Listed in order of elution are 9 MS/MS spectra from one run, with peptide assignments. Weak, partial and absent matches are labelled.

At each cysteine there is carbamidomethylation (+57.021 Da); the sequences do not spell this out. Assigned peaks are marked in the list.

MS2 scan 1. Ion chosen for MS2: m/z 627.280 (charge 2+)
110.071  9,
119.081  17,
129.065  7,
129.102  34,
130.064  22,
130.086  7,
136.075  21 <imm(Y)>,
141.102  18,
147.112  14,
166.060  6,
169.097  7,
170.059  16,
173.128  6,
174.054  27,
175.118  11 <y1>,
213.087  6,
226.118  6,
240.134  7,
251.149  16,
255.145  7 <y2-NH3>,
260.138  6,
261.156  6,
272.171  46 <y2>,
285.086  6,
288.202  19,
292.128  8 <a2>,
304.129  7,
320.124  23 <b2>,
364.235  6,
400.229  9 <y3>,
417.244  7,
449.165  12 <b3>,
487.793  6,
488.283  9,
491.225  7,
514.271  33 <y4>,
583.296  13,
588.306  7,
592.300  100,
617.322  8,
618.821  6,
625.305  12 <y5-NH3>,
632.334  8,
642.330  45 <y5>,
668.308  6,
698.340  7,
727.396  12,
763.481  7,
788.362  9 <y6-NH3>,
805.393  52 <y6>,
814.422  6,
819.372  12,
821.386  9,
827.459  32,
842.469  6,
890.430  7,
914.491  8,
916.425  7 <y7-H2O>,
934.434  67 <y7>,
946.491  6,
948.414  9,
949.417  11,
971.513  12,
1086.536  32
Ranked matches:
- TW[+31.9898]EYQNQPR (prob. 90%)
Elemental formula: C54H76N16O19
Bond coverage: 7 of 8
Neutral mass: 1252.545 Da

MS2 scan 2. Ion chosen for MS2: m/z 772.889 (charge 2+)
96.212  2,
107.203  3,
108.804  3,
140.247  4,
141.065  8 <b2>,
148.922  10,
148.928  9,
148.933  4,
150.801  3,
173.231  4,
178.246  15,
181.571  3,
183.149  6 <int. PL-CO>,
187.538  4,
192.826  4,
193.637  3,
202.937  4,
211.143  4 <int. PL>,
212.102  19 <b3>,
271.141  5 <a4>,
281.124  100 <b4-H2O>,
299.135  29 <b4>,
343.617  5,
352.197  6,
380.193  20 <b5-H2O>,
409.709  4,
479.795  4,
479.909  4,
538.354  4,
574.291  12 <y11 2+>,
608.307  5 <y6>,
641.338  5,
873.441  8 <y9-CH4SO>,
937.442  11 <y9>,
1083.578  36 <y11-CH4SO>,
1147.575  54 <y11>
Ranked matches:
- [+26.0157]-GGASVPLSQNATAM[+15.9949]AK (prob. 40%)
Neutral mass: 1543.763 Da

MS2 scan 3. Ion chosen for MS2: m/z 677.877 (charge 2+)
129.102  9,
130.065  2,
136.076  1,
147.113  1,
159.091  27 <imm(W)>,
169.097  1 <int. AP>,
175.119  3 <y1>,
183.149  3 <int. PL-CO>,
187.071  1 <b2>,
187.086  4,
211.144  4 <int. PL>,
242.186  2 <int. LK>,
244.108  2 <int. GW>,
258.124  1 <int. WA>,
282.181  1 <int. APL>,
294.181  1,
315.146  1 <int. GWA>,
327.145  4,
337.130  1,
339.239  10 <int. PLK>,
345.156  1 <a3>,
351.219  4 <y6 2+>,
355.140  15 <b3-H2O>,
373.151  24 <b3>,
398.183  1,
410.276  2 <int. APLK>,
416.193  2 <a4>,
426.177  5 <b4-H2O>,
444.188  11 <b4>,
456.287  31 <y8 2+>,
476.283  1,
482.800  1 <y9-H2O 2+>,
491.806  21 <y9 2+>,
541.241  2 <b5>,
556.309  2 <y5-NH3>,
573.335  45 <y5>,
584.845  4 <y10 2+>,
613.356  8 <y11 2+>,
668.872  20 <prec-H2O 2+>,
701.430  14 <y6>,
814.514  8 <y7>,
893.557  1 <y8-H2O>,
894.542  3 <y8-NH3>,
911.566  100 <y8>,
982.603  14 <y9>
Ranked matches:
- EGWAPLKP[+15.9949]TLAR (prob. 40%)
Neutral mass: 1353.739 Da

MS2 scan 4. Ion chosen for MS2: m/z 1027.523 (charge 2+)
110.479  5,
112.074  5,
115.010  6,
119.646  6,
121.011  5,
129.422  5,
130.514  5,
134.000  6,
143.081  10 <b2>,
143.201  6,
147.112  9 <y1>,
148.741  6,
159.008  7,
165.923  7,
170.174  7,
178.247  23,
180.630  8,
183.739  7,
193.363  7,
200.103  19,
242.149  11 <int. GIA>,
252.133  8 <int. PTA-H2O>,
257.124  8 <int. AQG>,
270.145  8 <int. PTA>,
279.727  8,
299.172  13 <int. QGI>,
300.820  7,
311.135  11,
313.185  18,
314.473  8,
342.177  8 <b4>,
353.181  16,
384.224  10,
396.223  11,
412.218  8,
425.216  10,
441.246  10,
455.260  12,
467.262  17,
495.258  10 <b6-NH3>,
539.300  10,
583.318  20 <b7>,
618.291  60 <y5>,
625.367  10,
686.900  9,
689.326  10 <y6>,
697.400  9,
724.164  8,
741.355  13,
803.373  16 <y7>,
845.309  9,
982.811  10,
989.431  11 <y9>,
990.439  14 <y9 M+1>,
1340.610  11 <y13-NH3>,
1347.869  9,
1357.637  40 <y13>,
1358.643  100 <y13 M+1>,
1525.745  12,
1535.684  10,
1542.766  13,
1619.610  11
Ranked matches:
- AAAQGIAIPTAVADNAPMNEK with an M+1 precursor (prob. 90%)
Elemental formula: C87H145N25O30S
Bond coverage: 9 of 20
Neutral mass: 2053.031 Da (M+1 peak)

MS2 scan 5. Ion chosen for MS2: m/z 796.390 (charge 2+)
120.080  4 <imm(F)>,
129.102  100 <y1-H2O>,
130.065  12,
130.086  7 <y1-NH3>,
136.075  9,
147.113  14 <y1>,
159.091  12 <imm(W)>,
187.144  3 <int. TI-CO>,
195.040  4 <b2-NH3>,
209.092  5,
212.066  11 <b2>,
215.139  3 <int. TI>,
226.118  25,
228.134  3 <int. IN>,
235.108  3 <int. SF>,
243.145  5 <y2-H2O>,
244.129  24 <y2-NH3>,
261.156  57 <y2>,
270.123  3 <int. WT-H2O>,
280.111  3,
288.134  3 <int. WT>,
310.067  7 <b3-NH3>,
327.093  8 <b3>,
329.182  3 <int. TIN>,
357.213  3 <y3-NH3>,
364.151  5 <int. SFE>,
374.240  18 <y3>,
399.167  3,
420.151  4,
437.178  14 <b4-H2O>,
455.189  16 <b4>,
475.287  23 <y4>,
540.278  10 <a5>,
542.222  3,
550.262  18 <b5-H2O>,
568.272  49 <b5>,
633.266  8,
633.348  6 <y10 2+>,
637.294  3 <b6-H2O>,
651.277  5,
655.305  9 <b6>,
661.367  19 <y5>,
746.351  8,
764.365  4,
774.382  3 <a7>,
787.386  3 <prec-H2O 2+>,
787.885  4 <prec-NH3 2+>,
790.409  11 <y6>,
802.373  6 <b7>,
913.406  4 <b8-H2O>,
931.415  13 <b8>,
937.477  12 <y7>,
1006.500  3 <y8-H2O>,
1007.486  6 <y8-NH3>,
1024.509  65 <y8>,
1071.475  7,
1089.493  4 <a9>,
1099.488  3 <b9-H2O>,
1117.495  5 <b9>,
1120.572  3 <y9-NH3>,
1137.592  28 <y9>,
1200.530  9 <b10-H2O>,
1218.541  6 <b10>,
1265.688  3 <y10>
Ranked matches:
- D[-18.0106]NDKISFEWTINK (prob. 85%)
Elemental formula: C72H106N18O23
Bond coverage: 11 of 12
Neutral mass: 1590.765 Da

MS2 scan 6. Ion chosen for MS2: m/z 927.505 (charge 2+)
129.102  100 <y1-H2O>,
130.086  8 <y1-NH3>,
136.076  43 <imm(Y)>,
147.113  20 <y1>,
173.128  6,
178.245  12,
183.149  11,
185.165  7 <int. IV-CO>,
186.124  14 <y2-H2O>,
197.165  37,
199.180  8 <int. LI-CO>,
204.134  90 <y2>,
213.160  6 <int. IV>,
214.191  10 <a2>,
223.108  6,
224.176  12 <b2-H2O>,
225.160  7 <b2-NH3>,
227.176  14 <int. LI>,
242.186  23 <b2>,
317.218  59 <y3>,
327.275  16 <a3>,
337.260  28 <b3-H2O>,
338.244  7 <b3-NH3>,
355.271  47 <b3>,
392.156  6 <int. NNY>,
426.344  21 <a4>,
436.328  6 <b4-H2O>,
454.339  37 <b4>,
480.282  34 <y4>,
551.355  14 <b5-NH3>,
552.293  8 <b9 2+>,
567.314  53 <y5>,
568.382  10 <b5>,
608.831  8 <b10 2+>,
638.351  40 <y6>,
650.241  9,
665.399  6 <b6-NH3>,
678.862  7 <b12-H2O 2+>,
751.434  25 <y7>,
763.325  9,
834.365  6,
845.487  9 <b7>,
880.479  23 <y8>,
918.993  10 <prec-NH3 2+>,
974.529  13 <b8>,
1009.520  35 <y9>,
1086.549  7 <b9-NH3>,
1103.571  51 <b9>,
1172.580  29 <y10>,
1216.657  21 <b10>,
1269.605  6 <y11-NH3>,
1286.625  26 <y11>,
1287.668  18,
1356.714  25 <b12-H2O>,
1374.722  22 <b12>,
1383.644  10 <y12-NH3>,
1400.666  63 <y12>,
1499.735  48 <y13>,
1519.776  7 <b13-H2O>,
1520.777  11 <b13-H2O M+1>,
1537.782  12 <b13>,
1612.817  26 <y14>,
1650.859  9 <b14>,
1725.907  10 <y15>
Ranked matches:
- KLIVNNYEELASYLGK (prob. 99%)
Elemental formula: C85H136N20O26
Bond coverage: 15 of 15
Neutral mass: 1852.995 Da
Peptide ends: one end was not made by the enzyme

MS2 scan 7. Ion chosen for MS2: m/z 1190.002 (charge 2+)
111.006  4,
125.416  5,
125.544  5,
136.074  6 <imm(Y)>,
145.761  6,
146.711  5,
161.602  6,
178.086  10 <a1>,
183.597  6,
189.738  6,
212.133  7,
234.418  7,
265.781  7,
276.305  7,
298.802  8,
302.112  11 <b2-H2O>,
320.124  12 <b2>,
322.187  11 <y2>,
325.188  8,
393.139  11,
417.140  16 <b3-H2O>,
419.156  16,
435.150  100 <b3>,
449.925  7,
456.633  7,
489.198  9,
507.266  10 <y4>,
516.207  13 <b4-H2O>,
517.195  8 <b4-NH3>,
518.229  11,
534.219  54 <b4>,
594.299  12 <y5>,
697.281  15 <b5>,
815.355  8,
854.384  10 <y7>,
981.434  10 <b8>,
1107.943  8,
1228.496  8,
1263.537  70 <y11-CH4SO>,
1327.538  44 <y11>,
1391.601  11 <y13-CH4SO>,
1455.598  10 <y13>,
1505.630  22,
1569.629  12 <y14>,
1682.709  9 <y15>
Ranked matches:
- [+42.0106]-YNDVYINGAPM[+15.9949]NDMESGQFR (prob. 80%)
Neutral mass: 2377.989 Da

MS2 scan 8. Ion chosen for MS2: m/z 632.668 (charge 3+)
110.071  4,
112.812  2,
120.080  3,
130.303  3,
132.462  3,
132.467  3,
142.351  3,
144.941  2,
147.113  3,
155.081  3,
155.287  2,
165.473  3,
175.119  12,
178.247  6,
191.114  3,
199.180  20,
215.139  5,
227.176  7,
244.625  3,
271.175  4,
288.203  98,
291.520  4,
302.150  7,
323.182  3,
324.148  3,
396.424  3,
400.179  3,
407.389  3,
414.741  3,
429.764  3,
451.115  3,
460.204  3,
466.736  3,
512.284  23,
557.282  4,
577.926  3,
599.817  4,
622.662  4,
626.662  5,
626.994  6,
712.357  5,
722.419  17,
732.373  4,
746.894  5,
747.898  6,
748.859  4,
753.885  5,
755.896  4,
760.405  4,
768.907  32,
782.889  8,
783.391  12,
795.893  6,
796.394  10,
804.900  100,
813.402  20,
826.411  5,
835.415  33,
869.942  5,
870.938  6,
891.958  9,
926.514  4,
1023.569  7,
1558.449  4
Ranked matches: unknown
Neutral mass: 1894.982 Da

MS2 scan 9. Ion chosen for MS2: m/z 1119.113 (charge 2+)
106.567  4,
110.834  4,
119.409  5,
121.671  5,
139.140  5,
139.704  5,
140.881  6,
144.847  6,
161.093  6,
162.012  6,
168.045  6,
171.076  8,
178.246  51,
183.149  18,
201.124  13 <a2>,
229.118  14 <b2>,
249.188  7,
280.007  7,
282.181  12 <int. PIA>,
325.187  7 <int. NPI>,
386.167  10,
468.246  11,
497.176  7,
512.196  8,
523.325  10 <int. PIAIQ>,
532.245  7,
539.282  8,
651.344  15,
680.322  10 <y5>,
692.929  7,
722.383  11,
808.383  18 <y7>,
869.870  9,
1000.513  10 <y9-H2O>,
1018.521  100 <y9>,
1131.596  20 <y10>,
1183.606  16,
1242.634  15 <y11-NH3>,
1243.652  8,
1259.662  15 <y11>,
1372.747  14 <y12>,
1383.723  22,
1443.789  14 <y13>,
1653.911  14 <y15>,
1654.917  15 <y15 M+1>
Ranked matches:
- DILGANPIAIQIPIGAE[+14.0157]ENFK (prob. 20%)
- DILGANPIAIQIPIGAEE[+14.0157]NFK (prob. 20%)
Neutral mass: 2236.211 Da

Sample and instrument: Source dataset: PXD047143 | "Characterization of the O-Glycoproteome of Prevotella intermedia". Taxon: Prevotella intermedia ATCC 25611 = DSM 20706. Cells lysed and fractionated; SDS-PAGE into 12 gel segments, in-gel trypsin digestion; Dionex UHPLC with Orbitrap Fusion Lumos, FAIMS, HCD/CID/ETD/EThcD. The enzyme used for digestion was trypsin. Which instrument? Orbitrap Fusion Lumos.